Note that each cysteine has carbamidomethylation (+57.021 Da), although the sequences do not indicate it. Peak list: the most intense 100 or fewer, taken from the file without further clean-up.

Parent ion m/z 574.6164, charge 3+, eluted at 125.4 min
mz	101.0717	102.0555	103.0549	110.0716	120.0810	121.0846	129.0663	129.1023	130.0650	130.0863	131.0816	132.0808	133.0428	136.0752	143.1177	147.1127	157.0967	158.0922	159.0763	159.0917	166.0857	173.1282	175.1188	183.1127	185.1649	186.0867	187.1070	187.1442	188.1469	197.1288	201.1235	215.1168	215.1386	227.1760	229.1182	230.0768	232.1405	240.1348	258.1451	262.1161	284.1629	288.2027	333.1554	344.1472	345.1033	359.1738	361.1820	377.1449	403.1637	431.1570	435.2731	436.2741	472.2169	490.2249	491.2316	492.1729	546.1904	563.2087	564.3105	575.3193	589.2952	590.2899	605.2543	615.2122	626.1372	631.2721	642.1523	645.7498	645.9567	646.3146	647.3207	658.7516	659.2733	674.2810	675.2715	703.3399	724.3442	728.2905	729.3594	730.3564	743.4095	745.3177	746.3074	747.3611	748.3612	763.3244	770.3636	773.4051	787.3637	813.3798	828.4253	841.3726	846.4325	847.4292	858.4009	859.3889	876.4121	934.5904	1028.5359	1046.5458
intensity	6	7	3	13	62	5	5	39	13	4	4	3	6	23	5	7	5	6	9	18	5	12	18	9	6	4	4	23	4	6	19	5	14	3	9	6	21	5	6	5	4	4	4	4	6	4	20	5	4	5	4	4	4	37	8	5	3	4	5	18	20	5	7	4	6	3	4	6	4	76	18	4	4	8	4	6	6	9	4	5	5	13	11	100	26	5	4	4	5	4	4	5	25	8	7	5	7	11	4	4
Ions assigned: 175.1188 = y1 +R; 232.1405 = y2 +G; 361.1820 = y3 +E; 490.2249 = y4 +E; 589.2952 = y5 +V; 646.3146 = y6 +G; 747.3611 = y7 +T; 846.4325 = y8 +V; 1046.5458 = y10 +SI; 229.1182 = b2 +LD; 344.1472 = b3 +D; 605.2543 = b5 +NF; 763.3244 = b7 +AS; 876.4121 = b8 +I; 158.0922 = y1-NH3; 215.1168 = y2-NH3; 472.2169 = y4-H2O; 729.3594 = y7-H2O; 828.4253 = y8-H2O; 1028.5359 = y10-H2O; 659.2733 = b6-NH3; 745.3177 = b7-H2O; 746.3074 = b7-NH3; 858.4009 = b8-H2O; 859.3889 = b8-NH3; 201.1235 = a2; 129.1023 = internal GV-CO; 131.0816 = internal AS-CO; 157.0967 = internal GV; 159.0763 = internal AS; 230.0768 = internal DN; 240.1348 = internal VTG-H2O; 258.1451 = internal VTG; 262.1161 = internal NF; 333.1554 = internal NFA; 345.1033 = internal DDN; 377.1449 = internal DNF; 492.1729 = internal DDNF; 102.0555 = immonium E; 120.0810 = immonium F; 121.0846 = immonium F isotope; 491.2316 = y4 isotope; 647.3207 = y6 isotope; 748.3612 = y7 isotope; 847.4292 = y8 isotope
Sequences that fit:
- LDDNFASIVTGVEEGR (0.99)
Precursor mass error: +0.3 ppm
Explained intensity: 65%
Backbone bonds with an ion: 13 of 15
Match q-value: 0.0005
Measured neutral mass: 1720.827 Da
Stretches of unproven order: L1-D2, N4-F5

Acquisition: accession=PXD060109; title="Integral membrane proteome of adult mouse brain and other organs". Source species: Mus musculus. Label-free quantitative proteomics of integral membrane fractions from brain and other organs of adult wild-type mice, used to compare the abundance of calcium transport systems (PMCA, NCX, SERCA) across tissues. There is one run per tissue. Experimental condition: genotype: wild type; material: heart; extract: integral membrane fraction (carbonate-extracted); time: adult. Digestion protease: trypsin.